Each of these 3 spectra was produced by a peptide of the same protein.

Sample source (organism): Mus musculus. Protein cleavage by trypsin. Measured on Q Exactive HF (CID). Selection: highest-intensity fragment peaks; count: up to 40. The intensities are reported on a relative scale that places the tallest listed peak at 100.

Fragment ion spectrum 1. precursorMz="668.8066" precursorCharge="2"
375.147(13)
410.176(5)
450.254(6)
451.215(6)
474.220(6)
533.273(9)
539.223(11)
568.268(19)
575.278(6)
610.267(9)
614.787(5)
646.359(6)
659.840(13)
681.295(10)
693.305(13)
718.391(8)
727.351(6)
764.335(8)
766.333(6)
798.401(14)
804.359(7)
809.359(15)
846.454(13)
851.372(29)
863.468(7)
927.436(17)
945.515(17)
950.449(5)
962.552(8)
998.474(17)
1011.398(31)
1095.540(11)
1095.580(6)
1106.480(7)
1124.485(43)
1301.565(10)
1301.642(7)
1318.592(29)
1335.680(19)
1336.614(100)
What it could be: {"SNHAEAAQC(cam)LVH": "secure"}
Identified fragments:
1336.614	precursor
568.268	y10++
927.436	y8
998.474	y9
809.359	b8
798.401	y7
539.223	b5
681.295	b7
610.267	b6
727.351	y6
410.176	b4

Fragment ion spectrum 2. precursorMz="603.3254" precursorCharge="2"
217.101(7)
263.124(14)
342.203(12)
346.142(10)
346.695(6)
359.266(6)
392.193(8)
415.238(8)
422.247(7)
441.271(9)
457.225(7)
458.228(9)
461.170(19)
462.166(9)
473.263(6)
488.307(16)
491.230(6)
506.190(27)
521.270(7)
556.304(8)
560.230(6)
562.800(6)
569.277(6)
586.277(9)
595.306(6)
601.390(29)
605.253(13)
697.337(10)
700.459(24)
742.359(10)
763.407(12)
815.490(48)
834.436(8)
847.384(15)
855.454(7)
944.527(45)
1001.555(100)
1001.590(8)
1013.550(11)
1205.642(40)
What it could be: {"(cam)-FGEDVLEVIK": "probable"}
Identified fragments:
1001.555	y9
815.490	y7
944.527	y8
1205.642	precursor
601.390	y5
506.190	b4
700.459	y6
488.307	y4
847.384	b7
605.253	b5
342.203	int VLE
441.271	int VLEV
359.266	y3

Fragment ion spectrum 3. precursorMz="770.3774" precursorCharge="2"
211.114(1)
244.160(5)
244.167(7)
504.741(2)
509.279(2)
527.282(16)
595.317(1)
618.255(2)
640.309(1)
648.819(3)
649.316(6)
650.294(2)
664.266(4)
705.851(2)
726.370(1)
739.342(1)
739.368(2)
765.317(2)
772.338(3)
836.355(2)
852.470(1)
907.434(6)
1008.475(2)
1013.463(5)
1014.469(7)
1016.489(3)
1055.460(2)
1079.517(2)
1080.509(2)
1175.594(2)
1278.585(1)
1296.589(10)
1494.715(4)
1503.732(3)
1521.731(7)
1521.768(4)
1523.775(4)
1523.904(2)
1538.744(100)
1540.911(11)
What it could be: {"ELAFATHQDPADPK": "secure"}
Identified fragments:
527.282	y5
1296.589	b12
244.167	y2
907.434	y8
649.316	y12++
1013.463	b9
504.741	y9++
509.279	y5-H2O
705.851	y13++
1008.475	y9
1079.517	y10
640.309	y12-H2O++
1278.585	b12-H2O

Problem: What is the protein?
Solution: Dedicator of cytokinesis protein 7 (Dock7, Q8R1A4).